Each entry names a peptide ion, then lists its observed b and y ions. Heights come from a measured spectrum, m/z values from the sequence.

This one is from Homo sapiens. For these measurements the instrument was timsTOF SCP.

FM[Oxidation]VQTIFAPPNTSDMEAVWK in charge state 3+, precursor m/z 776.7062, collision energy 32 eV
295.111 12.8 <b2>
394.180 20.7 <b3>
432.261 27.9 <y3>
503.298 16.6 <y4>
522.238 12.4 <b4>
623.286 31.9 <b5>
632.340 7.4 <y5>
639.295 2.0 <y11^2+>
687.822 100.0 <y12^2+>
723.340 21.6 <y13^2+>
736.370 22.2 <b6>
853.416 18.0 <y15^2+>
878.408 14.8 <y7>
883.438 17.1 <b7>
954.475 16.4 <b8>
965.440 10.6 <y8>
1066.487 11.7 <y9>
1180.530 7.0 <y10>
1277.583 10.1 <y11>
1374.636 10.1 <y12>

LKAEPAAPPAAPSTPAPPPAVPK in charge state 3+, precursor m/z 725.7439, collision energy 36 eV
244.166 68.3 <y2>
304.692 34.2 <y6^2+>
305.682 61.4 <b6^2+>
313.223 44.6 <b3>
341.200 51.0 <b7^2+>
353.218 63.4 <y7^2+>
388.737 38.1 <y8^2+>
389.727 68.8 <b8^2+>
437.263 64.8 <y9^2+>
438.253 42.6 <b9^2+>
442.266 82.2 <b4>
473.771 30.2 <b10^2+>
487.787 100.0 <y10^2+>
509.290 41.6 <b11^2+>
511.324 61.9 <y5>
539.319 41.6 <b5>
557.816 71.8 <b12^2+>
579.830 53.0 <y12^2+>
608.377 27.2 <y6>
610.356 38.6 <b6>
615.348 73.8 <y13^2+>
651.856 26.2 <b14^2+>
681.393 62.4 <b7>
700.383 23.3 <b15^2+>
705.429 89.6 <y7>
735.901 32.2 <b16^2+>
747.919 44.1 <y16^2+>
776.466 38.1 <y8>
778.446 41.1 <b8>
867.483 37.1 <y19^2+>
873.519 55.5 <y9>
875.499 51.0 <b9>
946.536 37.6 <b10>
974.567 17.8 <y10>
1017.573 68.3 <b11>
1061.599 45.0 <y11>
1158.652 25.2 <y12>
1300.726 42.1 <y14>
1302.705 25.2 <b14>

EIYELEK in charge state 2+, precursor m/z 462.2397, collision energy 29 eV
243.134 60.8 <b2>
276.155 81.1 <y2>
389.239 85.8 <y3>
406.197 15.5 <b3>
518.282 100.0 <y4>
794.429 53.4 <y6>

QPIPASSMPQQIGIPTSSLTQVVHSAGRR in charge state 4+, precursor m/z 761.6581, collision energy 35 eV
459.279 45.5 <y4>
612.352 72.7 <y11^2+>
681.357 75.8 <b7>
798.434 100.0 <y15^2+>
812.397 48.5 <b8>
883.487 70.7 <y17^2+>

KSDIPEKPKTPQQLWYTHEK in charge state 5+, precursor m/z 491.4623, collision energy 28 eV
331.161 35.6 <b3>
413.214 100.0 <y3>
444.245 63.3 <b4>
488.748 72.4 <y7^2+>
514.262 60.6 <y4>
670.341 46.3 <b6>
675.375 59.6 <b12^2+>
677.325 85.1 <y5>
739.404 42.6 <b13^2+>
798.436 40.4 <b7>
863.405 36.7 <y6>

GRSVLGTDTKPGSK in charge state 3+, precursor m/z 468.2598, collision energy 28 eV
291.166 60.6 <y3>
301.162 65.1 <b3>
309.184 60.1 <y6^2+>
388.219 100.0 <y4>
400.230 30.8 <b4>
417.222 44.9 <y8^2+>
445.733 93.5 <y9^2+>
502.275 59.1 <y10^2+>
513.314 39.4 <b5>
516.314 42.4 <y5>
570.336 55.6 <b6>
595.325 56.5 <y12^2+>
617.362 37.9 <y6>
671.383 32.8 <b7>
732.389 24.7 <y7>
786.410 41.9 <b8>
833.436 29.3 <y8>
887.458 31.8 <b9>
890.458 69.2 <y9>
1015.553 33.3 <b10>

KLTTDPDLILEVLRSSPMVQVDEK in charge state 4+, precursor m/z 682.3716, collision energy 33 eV
391.182 71.9 <y3>
499.282 63.1 <b9^2+>
618.309 73.7 <y5>
656.361 100.0 <b6>
717.378 45.6 <y6>
744.398 16.7 <y13^2+>
771.388 79.8 <b7>
865.461 59.7 <y15^2+>
884.472 53.5 <b8>
922.003 100.0 <y16^2+>
945.471 60.5 <y8>
1032.503 48.2 <y9>

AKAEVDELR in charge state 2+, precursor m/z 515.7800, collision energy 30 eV
288.203 52.3 <y2>
400.219 35.1 <b4>
417.246 65.4 <y3>
499.287 46.1 <b5>
532.273 42.4 <y4>
614.314 40.8 <b6>
631.341 100.0 <y5>
743.357 40.8 <b7>
760.384 73.8 <y6>
831.421 72.8 <y7>
856.441 40.8 <b8>
959.516 37.7 <y8>